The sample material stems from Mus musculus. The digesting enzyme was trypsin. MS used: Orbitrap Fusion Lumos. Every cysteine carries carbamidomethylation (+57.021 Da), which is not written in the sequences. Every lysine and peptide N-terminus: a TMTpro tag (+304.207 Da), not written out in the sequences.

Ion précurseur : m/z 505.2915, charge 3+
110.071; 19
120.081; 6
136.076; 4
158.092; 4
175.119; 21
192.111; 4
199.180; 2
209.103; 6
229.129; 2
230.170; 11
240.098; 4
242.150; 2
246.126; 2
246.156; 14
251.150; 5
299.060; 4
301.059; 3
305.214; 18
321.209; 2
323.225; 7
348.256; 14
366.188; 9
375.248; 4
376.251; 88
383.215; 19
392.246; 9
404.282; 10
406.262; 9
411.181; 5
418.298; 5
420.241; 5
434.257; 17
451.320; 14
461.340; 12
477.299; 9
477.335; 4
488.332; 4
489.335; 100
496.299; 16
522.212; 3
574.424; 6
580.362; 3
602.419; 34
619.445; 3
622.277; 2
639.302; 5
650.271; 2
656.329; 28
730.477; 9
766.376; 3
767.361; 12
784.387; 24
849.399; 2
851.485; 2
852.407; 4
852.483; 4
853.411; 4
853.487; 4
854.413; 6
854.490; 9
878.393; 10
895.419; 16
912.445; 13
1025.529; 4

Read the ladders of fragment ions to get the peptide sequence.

With a charge of 3+, the precursor at m/z 505.2915 amounts to 1512.853 Da as a neutral molecule.

y series, read from the C-terminus, beginning at water plus a proton (19.018):
y1 175.119: +156.101 = R
y2 246.156: +71.037 = A
y3 383.215: +137.059 = H
y4 496.299: +113.084 = L/I
y5 656.329: +160.030 = C(+57.02)
y6 784.387: +128.058 = Q
y7 912.445: +128.058 = Q
y8 1025.529: +113.084 = L/I
Spacing between the final y ion and MH+: 488.33 = a mass that would fit A + L/I, after taking off the terminal +304.21

Stepping through the b ions from the N-terminus, beginning from a proton (1.007):
b1 376.251: +375.244 = A with the terminal +304.21
b2 489.335: +113.084 = L/I
b3 602.419: +113.084 = L/I
b4 730.477: +128.058 = Q

The matched peptide is ALLQQCLHAR, calculated mass 1512.852 Da. These steps cannot tell L from I.

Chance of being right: 0.99
Explained peaks:
110.071  Imm-H
158.092  y1-NH3
175.119  y1
192.111  y3++
209.103  internal HA
229.129  y2-NH3
242.150  internal LQ
246.156  y2
251.150  internal LH
305.214  cleaved tag
348.256  a1
366.188  y3-NH3
376.251  b1
383.215  y3
411.181  internal CLH
461.340  a2
489.335  b2
496.299  y4
574.424  a3
602.419  b3
639.302  y5-NH3
656.329  y5
730.477  b4
767.361  y6-NH3
784.387  y6
895.419  y7-NH3
912.445  y7
1025.529  y8